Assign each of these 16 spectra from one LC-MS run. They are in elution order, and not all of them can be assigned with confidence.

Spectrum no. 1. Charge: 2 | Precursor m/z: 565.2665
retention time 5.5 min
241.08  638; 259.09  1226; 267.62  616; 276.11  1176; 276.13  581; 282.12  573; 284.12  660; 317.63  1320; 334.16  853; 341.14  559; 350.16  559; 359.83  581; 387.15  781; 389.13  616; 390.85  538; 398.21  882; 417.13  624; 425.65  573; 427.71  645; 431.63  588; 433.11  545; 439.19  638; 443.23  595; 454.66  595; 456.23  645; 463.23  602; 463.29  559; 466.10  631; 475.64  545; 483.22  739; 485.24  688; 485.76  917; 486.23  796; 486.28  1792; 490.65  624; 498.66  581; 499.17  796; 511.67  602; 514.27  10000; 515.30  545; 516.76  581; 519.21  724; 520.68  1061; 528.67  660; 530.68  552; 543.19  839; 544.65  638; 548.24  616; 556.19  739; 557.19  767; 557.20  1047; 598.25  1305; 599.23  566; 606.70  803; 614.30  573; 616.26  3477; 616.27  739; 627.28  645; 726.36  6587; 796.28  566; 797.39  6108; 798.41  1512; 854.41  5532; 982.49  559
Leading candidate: RQTGAPDAGQE
Posterior probability: 95%
Error: +2.2 ppm
Matched intensity: 55%
Order taken from the database: R1-G4, Q10-E11
Peak identities: 259.09 [y2-NH3], 276.11 [y2], 387.15 [y4-NH3], 427.71 [b9++], 443.23 [b4], 483.22 [b10-NH3++], 486.28 [a5], 514.27 [b5], 519.21 [y5], 598.25 [y6-H2O], 599.23 [y6-NH3], 616.26 [y6], 726.36 [b7], 797.39 [b8], 854.41 [b9]

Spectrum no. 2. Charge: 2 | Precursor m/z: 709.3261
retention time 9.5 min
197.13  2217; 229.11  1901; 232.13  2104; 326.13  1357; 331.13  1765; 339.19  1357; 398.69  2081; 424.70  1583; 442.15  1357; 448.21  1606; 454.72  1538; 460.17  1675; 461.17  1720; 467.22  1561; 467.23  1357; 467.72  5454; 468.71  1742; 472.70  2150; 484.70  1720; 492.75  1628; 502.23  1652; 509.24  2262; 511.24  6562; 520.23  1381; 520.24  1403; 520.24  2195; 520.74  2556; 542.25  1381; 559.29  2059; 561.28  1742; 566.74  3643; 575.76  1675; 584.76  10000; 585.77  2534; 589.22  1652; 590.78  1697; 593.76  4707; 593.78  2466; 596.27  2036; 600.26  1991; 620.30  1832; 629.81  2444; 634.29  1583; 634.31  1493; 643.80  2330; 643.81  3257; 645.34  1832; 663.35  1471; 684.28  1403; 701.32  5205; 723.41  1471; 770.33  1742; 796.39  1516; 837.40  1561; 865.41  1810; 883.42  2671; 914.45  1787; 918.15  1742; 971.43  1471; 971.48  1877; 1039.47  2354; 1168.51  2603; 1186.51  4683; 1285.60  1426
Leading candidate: ISHELESSSSEVN
Posterior probability: 70%
Peak identities: 232.13 [y2], 398.69 [b7++], 448.21 [y4], 467.23 [b4], 509.24 [HELE internal], 520.24 [b10-H2O++], 584.76 [b11-H2O++], 593.76 [b11++], 600.26 [y11-H2O++], 634.29 [b12-H2O++], 796.39 [b7], 865.41 [b8-H2O], 883.42 [b8], 1039.47 [b10-H2O], 1168.51 [b11-H2O], 1186.51 [b11], 1285.60 [b12]

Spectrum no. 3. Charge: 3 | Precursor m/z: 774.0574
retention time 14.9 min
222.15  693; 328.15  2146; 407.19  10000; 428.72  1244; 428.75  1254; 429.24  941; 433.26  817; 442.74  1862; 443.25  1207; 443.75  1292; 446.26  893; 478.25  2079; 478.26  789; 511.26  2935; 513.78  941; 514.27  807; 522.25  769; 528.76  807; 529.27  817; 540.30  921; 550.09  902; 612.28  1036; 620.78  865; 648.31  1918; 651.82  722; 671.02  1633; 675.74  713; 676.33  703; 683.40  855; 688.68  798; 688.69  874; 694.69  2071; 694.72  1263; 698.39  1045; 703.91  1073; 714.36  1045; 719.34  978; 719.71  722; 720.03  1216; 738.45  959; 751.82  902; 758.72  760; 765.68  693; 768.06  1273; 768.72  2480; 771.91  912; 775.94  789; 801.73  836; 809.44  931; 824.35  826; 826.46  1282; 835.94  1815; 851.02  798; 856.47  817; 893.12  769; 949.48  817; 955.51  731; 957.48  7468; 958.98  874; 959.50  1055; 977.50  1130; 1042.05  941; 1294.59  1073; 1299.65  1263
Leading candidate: AVVRASGGWAAASDSRKGGEPAGY
Posterior probability: 90%
Error: +6.4 ppm
Matched intensity: 36%
Order taken from the database: A1-G8, S13-D14, S15-K17, G18-E20, P21-Y24
Peak identities: 407.19 [y4], 442.74 [b9++], 478.26 [b10++], 511.26 [y10++], 513.78 [b11++], 612.28 [y12++], 698.39 [b8], 835.94 [b17++], 955.51 [b10], 957.48 [b20++], 1294.59 [y13], 1299.65 [b14]

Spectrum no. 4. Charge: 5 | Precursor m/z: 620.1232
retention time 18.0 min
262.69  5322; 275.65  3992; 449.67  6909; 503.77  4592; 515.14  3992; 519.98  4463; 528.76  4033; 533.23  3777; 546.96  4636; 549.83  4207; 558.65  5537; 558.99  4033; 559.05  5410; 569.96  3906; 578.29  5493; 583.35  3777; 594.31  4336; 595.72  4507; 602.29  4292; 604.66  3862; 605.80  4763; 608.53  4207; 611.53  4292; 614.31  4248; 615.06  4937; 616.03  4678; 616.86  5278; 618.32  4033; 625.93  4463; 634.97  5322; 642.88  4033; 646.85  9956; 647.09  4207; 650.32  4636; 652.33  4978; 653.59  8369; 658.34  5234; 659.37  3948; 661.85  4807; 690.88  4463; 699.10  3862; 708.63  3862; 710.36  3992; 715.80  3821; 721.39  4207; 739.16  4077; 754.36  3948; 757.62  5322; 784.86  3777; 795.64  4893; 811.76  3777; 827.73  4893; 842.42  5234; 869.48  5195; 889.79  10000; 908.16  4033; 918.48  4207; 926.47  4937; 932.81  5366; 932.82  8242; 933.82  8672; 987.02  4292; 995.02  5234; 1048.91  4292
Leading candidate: unknown

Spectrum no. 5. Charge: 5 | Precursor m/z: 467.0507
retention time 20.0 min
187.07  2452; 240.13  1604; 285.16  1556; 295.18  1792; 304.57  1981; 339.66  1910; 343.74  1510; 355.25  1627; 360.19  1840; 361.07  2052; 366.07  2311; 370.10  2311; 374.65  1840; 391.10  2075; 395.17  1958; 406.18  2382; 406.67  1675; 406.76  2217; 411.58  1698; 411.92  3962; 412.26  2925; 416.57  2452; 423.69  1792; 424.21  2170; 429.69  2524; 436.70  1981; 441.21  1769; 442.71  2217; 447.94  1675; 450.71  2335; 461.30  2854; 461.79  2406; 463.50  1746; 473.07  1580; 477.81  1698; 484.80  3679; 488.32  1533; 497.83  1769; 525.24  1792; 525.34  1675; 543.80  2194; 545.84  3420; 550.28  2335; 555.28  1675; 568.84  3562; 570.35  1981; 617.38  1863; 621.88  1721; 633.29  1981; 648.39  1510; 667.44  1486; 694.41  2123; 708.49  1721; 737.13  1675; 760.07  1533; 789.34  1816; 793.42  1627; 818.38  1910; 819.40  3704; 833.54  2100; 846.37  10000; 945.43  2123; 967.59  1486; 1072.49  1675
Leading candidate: GERSSGSQGVPGPPAPARKLVFH
Posterior probability: 60%
Peak identities: 395.17 [b8++], 411.58 [y11+++], 423.69 [b9++], 789.34 [b8], 846.37 [b9], 945.43 [b10], 967.59 [y8]

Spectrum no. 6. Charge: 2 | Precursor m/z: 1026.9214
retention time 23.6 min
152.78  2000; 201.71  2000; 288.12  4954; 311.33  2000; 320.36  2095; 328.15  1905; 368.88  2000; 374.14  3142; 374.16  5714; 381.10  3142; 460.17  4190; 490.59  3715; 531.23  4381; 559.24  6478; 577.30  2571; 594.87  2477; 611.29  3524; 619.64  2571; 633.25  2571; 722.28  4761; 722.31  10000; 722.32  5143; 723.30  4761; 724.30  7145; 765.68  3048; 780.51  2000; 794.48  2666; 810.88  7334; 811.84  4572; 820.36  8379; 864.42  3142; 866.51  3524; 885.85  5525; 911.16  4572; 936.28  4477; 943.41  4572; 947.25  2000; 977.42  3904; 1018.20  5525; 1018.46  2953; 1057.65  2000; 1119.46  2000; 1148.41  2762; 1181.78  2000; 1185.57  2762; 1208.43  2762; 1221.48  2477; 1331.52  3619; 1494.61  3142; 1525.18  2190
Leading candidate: VSDEQYPDATDEDLTSHM
Posterior probability: 90%
Error: +0.8 ppm
Matched intensity: 19%
Order taken from the database: V1-E4, P7-D8, A9-D11, E12-T15, S16-M18
Peak identities: 374.14 [y3], 559.24 [b5], 722.31 [b6], 811.84 [y14++], 1119.46 [y10], 1221.48 [b11], 1331.52 [y12], 1494.61 [y13]

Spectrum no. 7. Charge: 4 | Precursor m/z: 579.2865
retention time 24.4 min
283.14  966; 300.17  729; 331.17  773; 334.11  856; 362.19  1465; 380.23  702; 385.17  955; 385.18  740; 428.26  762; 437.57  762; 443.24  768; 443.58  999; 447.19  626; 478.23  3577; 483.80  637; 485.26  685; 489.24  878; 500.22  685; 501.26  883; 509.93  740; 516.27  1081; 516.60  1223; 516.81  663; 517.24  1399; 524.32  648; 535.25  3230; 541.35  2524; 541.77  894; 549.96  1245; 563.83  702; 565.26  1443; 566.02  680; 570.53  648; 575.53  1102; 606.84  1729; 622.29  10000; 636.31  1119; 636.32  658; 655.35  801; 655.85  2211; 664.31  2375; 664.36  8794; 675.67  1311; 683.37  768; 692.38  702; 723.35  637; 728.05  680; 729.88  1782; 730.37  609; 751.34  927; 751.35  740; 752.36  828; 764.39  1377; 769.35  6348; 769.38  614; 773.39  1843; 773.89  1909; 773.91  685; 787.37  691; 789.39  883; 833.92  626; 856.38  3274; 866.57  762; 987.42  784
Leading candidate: NGKKIPKVEMSDMSFSKDWS
Posterior probability: 90%
Error: +1.5 ppm
Matched intensity: 64%
Order taken from the database: N1-K3, P6-S11, K17-S20
Peak identities: 283.14 [b3-NH3], 300.17 [b3], 334.11 [MSD internal], 385.18 [y6++], 428.26 [b4], 443.24 [b12+++], 443.58 [b12+++ M+1], 447.19 [VEMS internal], 478.23 [FSKD internal], 517.24 [y4-H2O], 524.32 [b5-NH3], 535.25 [y4], 541.35 [b5], 606.84 [b11++], 622.29 [y5], 655.35 [b12-H2O++], 655.85 [b12-NH3++], 664.36 [b12++], 729.88 [b13++], 751.34 [y6-H2O], 764.39 [b14-H2O++], 769.35 [y6], 773.39 [b14++], 773.89 [b14++ M+1], 856.38 [y7], 987.42 [y8]

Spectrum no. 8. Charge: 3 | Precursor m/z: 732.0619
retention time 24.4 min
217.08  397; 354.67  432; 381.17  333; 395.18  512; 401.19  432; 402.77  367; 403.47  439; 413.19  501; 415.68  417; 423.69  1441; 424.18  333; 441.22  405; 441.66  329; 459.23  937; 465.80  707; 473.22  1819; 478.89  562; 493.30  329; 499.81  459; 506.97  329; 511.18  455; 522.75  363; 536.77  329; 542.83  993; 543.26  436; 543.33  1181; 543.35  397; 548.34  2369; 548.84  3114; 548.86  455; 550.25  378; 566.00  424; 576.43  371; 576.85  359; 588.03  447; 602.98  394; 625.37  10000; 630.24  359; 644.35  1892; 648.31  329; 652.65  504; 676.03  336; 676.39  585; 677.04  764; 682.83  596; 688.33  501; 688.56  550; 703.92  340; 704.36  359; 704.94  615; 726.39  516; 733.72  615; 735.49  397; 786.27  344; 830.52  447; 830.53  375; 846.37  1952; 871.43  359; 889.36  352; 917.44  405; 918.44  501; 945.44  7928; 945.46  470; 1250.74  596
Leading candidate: GERSSGSQGVPGPPAPARKLVF
Posterior probability: 90%
Error: -0.7 ppm
Matched intensity: 57%
Order taken from the database: G1-Q8, P14-A15, P16-F22
Peak identities: 395.18 [b8++], 423.69 [b9++], 473.22 [b10++], 499.81 [y9++], 548.34 [y10++], 548.84 [y10++ M+1], 550.25 [b12++], 576.85 [y11++], 625.37 [y12++], 682.83 [b15++], 726.39 [prec-NH3+++], 830.52 [y7], 846.37 [b9], 917.44 [a10], 945.44 [b10]

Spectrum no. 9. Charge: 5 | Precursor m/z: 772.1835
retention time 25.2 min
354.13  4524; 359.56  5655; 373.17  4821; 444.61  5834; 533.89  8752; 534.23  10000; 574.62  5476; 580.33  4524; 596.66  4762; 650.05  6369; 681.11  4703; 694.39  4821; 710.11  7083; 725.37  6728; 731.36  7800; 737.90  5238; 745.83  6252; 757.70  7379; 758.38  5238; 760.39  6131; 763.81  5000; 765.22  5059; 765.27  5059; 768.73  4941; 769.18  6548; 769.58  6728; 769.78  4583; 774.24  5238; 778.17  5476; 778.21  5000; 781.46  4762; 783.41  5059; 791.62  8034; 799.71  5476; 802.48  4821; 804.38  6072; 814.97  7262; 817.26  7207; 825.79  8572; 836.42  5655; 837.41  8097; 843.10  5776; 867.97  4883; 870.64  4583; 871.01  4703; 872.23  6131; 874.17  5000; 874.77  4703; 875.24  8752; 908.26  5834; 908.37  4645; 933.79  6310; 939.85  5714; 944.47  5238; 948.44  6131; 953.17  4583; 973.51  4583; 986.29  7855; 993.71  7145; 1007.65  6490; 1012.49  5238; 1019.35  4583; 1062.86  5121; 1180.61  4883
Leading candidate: unassigned

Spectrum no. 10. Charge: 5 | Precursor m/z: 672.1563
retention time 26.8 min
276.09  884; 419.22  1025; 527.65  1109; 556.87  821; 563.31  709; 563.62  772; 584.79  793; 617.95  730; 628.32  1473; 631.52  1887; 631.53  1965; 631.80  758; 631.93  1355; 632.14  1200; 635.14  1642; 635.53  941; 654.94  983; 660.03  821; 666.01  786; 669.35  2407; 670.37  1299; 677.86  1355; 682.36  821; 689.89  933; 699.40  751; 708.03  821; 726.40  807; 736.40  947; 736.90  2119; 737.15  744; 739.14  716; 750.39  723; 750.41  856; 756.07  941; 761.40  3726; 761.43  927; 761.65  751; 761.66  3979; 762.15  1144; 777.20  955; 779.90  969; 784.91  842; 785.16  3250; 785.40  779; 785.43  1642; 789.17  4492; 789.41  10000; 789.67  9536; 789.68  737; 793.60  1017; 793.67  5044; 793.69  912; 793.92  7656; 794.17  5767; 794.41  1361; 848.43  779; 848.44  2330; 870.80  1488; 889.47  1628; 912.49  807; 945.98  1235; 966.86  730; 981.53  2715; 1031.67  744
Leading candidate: no confident match

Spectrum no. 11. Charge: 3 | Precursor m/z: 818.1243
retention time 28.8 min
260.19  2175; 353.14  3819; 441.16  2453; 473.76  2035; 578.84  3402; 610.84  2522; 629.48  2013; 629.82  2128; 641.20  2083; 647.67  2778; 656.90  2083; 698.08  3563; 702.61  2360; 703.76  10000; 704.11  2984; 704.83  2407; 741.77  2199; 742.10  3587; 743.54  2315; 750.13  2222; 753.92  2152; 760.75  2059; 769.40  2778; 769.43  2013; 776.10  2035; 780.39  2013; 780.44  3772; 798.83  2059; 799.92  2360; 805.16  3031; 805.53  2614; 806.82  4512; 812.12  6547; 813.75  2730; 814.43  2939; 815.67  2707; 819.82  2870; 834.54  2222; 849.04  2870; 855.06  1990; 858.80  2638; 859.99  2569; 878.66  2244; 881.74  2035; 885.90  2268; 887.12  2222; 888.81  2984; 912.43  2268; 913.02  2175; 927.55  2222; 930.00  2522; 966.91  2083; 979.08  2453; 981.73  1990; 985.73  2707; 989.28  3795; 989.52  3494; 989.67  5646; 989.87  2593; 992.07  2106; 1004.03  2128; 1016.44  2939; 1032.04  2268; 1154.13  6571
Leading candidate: (ac)-ADDPSAADRNVEIWKIKKLIK
Posterior probability: 60%
Peak identities: 260.19 [y2], 441.16 [b4], 629.48 [y5], 703.76 [y18+++], 742.10 [y19+++], 780.44 [y20+++], 812.12 [prec-H2O+++], 834.54 [y13++], 1032.04 [b18-NH3++]

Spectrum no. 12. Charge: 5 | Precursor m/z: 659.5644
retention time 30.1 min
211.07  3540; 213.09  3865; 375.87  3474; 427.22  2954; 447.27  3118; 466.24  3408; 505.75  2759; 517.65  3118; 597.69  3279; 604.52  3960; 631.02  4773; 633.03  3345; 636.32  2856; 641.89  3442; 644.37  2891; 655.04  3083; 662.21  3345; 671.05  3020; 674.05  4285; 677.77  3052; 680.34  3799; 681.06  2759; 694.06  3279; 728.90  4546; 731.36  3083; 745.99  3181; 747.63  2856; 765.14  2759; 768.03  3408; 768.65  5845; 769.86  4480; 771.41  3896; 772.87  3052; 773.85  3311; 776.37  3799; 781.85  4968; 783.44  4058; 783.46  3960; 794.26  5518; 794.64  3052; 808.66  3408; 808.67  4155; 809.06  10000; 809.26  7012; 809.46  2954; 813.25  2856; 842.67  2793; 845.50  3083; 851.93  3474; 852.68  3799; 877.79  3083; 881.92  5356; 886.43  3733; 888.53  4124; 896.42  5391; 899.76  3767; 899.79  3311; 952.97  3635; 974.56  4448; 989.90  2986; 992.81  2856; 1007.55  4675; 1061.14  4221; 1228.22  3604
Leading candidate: unknown

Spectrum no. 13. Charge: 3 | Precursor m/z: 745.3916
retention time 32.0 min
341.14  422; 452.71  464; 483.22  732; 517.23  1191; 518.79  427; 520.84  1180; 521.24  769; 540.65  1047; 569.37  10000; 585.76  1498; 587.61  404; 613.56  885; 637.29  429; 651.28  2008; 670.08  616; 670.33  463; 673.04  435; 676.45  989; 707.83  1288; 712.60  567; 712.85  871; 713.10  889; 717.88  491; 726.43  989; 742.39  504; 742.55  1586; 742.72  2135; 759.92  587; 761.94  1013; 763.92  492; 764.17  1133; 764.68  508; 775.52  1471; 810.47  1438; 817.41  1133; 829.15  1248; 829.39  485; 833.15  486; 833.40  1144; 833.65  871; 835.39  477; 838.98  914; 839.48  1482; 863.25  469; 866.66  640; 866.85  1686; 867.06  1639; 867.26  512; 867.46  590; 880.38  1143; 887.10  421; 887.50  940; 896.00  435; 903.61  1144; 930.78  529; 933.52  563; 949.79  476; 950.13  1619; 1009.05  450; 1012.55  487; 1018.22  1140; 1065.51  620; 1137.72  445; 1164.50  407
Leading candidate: not identified

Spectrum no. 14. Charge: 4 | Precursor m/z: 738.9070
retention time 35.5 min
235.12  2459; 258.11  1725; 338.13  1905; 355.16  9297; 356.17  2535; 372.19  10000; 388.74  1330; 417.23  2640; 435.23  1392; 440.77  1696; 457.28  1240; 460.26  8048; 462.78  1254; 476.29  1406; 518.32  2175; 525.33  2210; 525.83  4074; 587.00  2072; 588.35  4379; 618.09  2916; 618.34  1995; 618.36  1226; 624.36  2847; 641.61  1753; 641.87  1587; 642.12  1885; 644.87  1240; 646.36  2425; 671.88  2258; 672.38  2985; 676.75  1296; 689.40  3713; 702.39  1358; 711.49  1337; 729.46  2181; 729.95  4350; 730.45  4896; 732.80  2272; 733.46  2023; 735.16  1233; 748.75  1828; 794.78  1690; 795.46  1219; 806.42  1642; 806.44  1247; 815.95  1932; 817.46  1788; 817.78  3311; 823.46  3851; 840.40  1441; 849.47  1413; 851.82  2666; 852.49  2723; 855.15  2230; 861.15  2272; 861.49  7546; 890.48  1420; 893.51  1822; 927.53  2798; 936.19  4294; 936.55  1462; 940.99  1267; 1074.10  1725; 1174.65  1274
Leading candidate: TMKVKTPWELKWTKIYLPHSLPQQ
Posterior probability: 90%
Error: -3.6 ppm
Matched intensity: 46%
Order taken from the database: T1-V4, P7-K11, W12-I15, Y16-L17, H19-S20
Peak identities: 258.11 [y2-NH3], 355.16 [y3-NH3], 372.19 [y3], 460.26 [b4], 588.35 [b5], 624.36 [b15+++], 671.88 [b11++], 672.38 [b6-NH3], 689.40 [b6], 748.75 [b18+++], 806.42 [y7], 806.44 [b13-H2O++], 823.46 [b20+++], 861.15 [b21+++], 861.49 [y14-NH3++], 893.51 [b22+++], 927.53 [b15-NH3++], 936.19 [b23+++], 1074.10 [b17++], 1174.65 [y19-NH3++]

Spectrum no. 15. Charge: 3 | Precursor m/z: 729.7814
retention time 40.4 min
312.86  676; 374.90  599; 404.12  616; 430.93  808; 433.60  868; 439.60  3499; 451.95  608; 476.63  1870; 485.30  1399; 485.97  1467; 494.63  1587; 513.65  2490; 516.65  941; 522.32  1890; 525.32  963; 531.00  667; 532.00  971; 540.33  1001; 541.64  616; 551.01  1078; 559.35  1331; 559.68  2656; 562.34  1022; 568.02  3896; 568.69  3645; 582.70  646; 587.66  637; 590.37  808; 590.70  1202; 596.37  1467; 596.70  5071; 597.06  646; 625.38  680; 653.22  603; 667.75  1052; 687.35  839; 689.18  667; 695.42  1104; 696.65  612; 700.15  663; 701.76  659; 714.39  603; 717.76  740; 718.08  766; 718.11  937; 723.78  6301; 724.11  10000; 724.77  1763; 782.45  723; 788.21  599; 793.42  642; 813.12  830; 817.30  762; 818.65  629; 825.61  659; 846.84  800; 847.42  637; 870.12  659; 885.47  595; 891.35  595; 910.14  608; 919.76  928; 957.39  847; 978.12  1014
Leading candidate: unknown

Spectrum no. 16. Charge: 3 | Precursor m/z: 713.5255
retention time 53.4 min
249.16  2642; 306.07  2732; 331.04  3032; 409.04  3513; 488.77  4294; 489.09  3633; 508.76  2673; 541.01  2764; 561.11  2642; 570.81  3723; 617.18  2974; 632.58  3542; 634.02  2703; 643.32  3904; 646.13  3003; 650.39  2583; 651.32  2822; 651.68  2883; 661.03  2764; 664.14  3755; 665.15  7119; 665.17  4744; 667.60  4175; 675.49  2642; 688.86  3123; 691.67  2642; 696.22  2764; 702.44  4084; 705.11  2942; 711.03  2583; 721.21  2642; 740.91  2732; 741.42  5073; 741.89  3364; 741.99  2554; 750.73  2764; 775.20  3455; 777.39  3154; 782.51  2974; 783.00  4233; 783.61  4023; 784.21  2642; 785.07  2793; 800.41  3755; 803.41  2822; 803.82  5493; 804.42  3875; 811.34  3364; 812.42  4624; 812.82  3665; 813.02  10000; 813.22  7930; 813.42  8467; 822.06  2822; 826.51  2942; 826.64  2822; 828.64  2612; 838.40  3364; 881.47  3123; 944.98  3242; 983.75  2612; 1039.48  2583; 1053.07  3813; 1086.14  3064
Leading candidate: unknown

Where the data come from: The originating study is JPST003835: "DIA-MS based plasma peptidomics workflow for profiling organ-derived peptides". Origin (species): Mus musculus. Sample details: material: kidney; extract: endogenous peptide extract. Protease digestion: not performed. Instrument: timsTOF HT.